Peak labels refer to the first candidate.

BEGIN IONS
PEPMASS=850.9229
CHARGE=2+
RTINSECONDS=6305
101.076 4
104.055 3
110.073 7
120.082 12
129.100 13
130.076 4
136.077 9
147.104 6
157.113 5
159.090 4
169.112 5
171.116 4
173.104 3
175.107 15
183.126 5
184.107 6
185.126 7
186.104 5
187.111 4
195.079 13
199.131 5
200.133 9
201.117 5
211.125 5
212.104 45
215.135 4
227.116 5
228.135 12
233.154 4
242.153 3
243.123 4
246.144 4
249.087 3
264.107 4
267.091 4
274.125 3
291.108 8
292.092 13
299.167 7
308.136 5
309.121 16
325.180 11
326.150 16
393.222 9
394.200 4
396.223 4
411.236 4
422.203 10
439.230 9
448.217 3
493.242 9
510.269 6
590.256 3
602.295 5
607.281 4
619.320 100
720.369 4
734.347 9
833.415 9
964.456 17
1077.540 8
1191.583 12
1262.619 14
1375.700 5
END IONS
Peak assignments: 393.222 = y3 +FAR; 619.320 = y5 +PE; 734.347 = y6 +D; 833.415 = y7 +V; 964.456 = y8 +M; 1077.540 = y9 +L; 1191.583 = y10 +N; 1262.619 = y11 +A; 1375.700 = y12 +L; 212.104 = b2 +NP; 439.230 = b4 +NL; 510.269 = b5 +A; 602.295 = y5-NH3; 195.079 = b2-NH3; 308.136 = b3-H2O; 309.121 = b3-NH3; 422.203 = b4-NH3; 493.242 = b5-NH3; 607.281 = b6-NH3; 720.369 = b7-NH3; 184.107 = a2; 411.236 = a4; 228.135 = NL internal; 396.223 = PNLA internal; 104.055 = M immonium; 120.082 = F immonium
Peptide: NPNLANLMVDPEFAR (99%)
Modifications: none
Mass error: -2.3 ppm
Bond coverage: 10 of 14
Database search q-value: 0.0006
Measured neutral mass: 1699.831 Da
Order taken from the database: N1-P2, P11-E12, F13-R15

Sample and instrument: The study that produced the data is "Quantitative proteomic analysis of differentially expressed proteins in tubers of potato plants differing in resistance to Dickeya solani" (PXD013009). organism=Solanum tuberosum. The sample: material: tuber tissue. The peptides come from proteins digested with trypsin. Acquired on Q Exactive.